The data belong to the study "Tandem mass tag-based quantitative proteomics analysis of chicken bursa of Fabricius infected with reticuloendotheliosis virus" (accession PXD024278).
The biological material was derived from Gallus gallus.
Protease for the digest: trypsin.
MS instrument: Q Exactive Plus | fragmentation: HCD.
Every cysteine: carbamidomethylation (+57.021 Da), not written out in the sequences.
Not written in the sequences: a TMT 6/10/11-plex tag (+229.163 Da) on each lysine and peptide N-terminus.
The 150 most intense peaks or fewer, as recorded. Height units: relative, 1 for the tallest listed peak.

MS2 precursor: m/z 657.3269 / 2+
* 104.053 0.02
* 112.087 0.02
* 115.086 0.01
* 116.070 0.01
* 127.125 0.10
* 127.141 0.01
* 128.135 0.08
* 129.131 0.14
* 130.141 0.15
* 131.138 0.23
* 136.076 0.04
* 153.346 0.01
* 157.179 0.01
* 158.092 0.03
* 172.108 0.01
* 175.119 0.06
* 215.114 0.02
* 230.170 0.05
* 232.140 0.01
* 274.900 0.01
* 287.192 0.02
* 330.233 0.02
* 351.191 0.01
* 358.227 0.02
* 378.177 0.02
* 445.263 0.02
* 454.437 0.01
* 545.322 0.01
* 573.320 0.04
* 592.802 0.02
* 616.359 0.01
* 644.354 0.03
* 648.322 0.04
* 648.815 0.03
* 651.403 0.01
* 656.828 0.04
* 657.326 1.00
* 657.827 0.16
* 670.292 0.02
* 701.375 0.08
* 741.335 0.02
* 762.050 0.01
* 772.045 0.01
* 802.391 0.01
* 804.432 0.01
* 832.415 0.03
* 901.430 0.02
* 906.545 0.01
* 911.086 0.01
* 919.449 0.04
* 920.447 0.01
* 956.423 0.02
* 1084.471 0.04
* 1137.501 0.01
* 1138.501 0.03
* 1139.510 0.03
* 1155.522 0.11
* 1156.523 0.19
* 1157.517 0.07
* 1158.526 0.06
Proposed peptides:
  GASQAGMSYGR [99%]
Modifications: only the fixed ones
Cleavages seen: 10 of 10
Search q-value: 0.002
Residues whose order the peaks leave open: none
Ions assigned: [(104.053, "imm M"), (112.087, "imm R-NH3"), (127.125, "tag reporter"), (128.135, "tag reporter"), (129.131, "tag reporter"), (130.141, "tag reporter"), (131.138, "tag reporter"), (136.076, "imm Y"), (158.092, "y1-NH3+"), (175.119, "y1+"), (215.114, "y2-NH3+"), (230.170, "intact tag"), (232.140, "y2+"), (287.192, "b1+"), (330.233, "a2+"), (358.227, "b2+"), (378.177, "y3-NH3+"), (445.263, "b3+"), (545.322, "a4+"), (573.320, "b4+"), (616.359, "a5+"), (644.354, "b5+"), (648.322, "prec-H2O++"), (648.815, "prec-NH3++"), (657.326, "prec++"), (657.827, "prec++ isotope"), (670.292, "y6+"), (701.375, "b6+"), (741.335, "y7+"), (832.415, "b7+"), (901.430, "b8-H2O+"), (919.449, "b8+"), (920.447, "b8+ isotope"), (956.423, "y9+")]